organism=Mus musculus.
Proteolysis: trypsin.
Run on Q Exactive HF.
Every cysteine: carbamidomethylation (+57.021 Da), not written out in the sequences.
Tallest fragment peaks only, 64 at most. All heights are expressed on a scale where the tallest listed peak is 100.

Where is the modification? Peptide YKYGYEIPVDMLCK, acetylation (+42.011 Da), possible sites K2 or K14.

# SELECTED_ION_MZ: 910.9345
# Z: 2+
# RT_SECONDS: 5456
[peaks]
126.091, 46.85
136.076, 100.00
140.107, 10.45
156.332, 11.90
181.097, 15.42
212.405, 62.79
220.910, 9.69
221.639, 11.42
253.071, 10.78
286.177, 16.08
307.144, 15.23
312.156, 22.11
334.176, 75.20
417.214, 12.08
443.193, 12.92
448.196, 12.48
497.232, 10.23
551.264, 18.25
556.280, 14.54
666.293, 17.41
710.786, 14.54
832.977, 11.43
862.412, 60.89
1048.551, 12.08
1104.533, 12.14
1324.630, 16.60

The answer is K2, corresponding to YK(ac)YGYEIPVDMLCK. The signal assigned to b2 at 334.176, y4 at 551.264 and y7 at 862.412 is compatible with K2 and not with K14.

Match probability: 0.98
Peak assignments: 136.08 -> immonium Y, 334.18 -> b2, 862.41 -> y7, 126.09 -> immonium K(ac)-NH3, 312.16 -> int. PVD, 551.26 -> y4, 666.29 -> y5, 1324.63 -> y11, 307.14 -> y2, 556.28 -> int. PVDML, 443.19 -> int. PVDM, 1104.53 -> y9, 497.23 -> b3